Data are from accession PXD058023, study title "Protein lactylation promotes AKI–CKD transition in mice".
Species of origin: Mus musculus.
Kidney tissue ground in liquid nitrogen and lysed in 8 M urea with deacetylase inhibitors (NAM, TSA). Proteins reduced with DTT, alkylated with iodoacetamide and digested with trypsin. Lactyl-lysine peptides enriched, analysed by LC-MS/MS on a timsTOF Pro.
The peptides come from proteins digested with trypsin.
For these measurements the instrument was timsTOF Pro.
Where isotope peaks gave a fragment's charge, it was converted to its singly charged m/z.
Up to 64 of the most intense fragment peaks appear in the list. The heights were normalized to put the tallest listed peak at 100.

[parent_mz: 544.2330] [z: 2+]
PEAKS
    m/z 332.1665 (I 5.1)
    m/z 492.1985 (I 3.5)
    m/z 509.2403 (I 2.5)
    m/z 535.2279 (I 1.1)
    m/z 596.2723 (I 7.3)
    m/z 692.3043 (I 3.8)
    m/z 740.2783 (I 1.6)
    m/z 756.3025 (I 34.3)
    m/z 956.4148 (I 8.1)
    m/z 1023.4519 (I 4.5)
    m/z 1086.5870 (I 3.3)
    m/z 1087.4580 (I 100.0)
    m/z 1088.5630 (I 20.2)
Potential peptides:
  MK[+72.0211]C[+57.0215]SSM[+15.9949]QK | 75%
  other | 25%
Peak labels:
b2	332.1665
b3	492.1985
y4	509.2403
precursor-18^2	535.2279
y5	596.2723
y6-64	692.3043
y6	756.3025
y7	956.4148
precursor	1087.4580